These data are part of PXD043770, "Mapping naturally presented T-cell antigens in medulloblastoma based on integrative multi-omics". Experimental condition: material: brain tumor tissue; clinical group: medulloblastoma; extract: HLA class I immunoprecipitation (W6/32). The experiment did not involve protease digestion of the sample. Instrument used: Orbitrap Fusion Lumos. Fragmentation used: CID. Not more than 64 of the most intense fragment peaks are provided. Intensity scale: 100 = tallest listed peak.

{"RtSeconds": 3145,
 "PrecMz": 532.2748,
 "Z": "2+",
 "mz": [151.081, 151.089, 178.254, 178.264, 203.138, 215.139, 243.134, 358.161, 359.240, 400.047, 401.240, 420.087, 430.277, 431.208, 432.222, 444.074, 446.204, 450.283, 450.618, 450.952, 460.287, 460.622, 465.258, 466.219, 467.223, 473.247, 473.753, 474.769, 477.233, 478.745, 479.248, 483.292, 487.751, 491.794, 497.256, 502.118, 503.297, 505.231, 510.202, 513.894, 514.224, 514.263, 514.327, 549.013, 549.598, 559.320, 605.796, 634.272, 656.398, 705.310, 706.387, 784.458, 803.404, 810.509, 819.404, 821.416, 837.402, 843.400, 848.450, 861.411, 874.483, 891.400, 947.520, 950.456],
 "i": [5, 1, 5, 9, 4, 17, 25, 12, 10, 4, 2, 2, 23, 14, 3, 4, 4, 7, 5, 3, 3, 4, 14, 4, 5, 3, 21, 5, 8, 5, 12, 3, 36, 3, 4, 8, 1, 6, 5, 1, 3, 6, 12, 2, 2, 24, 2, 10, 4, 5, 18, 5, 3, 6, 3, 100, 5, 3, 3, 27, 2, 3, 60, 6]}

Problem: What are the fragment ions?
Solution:
203.138 y2
215.139 a2
243.134 b2
358.161 b3
359.240 y3
430.277 y4
431.208 b7^2
467.223 y8-NH3^2
477.233 a4
478.745 b8-H2O^2
487.751 b8^2
505.231 b4
559.320 y5
634.272 b5
705.310 b6
706.387 y6
803.404 y7-H2O
821.416 y7
843.400 b7-H2O
861.411 b7
950.456 y8

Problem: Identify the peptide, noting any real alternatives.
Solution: IEDFEARIA (confidence 0.99)

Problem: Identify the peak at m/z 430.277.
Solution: The identity of the m/z 430.277 peak is y4: the last 4 residues (ARIA), charge 1+.

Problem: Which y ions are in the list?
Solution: y2, y3, y4, y5, y6, y7 and y8.

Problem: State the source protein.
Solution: NADH dehydrogenase [ubiquinone] 1 alpha subcomplex subunit 13 (NDUFA13, Q9P0J0), residues 62 to 70.